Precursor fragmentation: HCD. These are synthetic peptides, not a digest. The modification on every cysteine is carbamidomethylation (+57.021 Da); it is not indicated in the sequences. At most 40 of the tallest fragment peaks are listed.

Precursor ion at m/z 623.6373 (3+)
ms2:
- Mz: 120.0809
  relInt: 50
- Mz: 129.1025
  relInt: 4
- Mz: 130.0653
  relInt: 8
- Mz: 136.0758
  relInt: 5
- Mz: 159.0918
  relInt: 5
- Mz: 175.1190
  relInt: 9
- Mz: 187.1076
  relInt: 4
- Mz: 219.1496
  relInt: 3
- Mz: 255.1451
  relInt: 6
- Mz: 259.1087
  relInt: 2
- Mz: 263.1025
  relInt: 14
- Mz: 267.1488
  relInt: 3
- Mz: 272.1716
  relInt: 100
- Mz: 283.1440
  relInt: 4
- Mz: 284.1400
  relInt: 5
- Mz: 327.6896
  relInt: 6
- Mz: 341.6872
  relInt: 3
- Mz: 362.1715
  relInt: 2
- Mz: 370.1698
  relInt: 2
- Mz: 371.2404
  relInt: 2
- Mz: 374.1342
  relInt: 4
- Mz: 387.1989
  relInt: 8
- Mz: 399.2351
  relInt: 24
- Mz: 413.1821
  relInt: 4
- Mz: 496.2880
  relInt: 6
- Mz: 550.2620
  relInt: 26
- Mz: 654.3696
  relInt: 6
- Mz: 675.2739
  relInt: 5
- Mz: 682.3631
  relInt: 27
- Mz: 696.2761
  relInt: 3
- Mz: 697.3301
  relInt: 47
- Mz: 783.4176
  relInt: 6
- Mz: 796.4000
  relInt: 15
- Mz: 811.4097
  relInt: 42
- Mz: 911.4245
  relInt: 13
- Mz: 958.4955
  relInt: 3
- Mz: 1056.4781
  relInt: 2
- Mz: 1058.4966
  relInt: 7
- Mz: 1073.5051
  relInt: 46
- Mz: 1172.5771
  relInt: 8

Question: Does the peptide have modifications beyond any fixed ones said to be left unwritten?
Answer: No, there is none to report.

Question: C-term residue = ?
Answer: R = arginine.

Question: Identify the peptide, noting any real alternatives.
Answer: RIEPWEFDVFYDPR - 0.99

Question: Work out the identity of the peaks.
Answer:
120.08 → immonium F
136.08 → immonium Y
159.09 → immonium W
175.12 → y1
255.15 → y2-NH3
263.10 → int. FD
272.17 → y2
284.14 → int. PW
341.69 → b5²⁺
362.17 → int. FDV
370.17 → y3-NH3
371.24 → a3
387.20 → y3
399.24 → b3
413.18 → int. EPW
496.29 → b4
550.26 → y4
654.37 → a5
675.27 → int. PWEFD
682.36 → b5
697.33 → y5
783.42 → a6
796.40 → y6
811.41 → b6
911.42 → y7
1056.48 → b8-NH3
1058.50 → y8
1073.51 → b8
1172.58 → b9

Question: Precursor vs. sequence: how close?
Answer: Referenced to the computed m/z of 623.6371, the error is +0.4 ppm.

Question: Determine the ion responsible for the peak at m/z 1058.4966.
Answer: The ion observed at m/z 1058.4966 is y8. It represents the last 8 residues (FDVFYDPR), charge 1+.

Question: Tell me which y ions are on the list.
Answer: y1, y2, y3, y4, y5, y6, y7 and y8.

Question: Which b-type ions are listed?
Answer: b3, b4, b5, b6, b8 and b9.